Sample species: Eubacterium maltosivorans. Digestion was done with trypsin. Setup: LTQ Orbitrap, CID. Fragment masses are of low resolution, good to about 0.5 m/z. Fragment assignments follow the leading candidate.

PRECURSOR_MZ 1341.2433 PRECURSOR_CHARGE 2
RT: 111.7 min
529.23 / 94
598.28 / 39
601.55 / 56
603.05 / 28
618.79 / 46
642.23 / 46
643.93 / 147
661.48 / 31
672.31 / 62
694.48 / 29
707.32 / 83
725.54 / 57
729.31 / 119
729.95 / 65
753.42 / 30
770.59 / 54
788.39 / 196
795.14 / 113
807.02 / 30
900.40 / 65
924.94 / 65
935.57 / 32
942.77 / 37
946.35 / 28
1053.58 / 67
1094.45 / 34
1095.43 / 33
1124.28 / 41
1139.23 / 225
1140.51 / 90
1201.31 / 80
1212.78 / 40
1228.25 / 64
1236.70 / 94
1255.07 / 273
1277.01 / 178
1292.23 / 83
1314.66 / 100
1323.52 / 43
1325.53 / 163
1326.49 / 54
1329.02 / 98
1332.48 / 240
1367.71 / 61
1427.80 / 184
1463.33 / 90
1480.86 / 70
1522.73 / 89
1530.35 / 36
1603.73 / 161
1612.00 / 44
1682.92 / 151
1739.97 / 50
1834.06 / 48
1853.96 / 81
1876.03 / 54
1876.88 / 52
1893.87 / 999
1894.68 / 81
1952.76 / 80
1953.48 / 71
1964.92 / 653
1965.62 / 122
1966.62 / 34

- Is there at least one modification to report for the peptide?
  No, there is none to report.

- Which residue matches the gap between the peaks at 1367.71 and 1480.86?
  The step is 113.15; leucine or isoleucine (L/I) has residue mass 113.08 and matches it.

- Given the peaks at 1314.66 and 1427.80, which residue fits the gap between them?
  The gap comes to 113.14. The residue that fits is leucine or isoleucine (L/I), residue mass 113.08.

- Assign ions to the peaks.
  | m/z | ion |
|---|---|
| 529.23 | y4 |
| 642.23 | y5 +L |
| 729.31 | y6 +S |
| 1140.51 | y10 |
| 1367.71 | y12 +IN |
| 1480.86 | y13 +I |
| 1612.00 | y14 +M |
| 1682.92 | y15 +A |
| 1739.97 | y16 +G |
| 1893.87 | y18 +PG |
| 1964.92 | y19 +A |
| 1139.23 | y22^2+ +NVV |
| 1277.01 | y24^2+ +FE |
| 788.39 | b7 |
| 1314.66 | b13 |
| 1427.80 | b14 +I |
| 1952.76 | b19 |
| 1236.70 | y11-18 |
| 1876.03 | y18-18 |
| 1053.58 | b11-17 |
| 1332.48 | prec-18^2+ |
| 1894.68 | y18 isotope |

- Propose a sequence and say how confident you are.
  KFENVVAPGGAMIINANLISLKPER
Est. probability: 0.99

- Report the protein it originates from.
  2-oxoacid:ferredoxin oxidoreductase subunit gamma (CPZ25_019430, A0A4P9CCN2), residues 82 to 106.

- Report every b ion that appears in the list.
  b7, b13, b14 and b19.

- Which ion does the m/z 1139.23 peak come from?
  The peak at m/z 1139.23 is y22^2+: the last 22 residues (NVVAPGGAMIINANLISLKPER), charge 2+.

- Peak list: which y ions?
  y4, y5, y6, y10, y12, y13, y14, y15, y16, y18, y19, y22 and y24.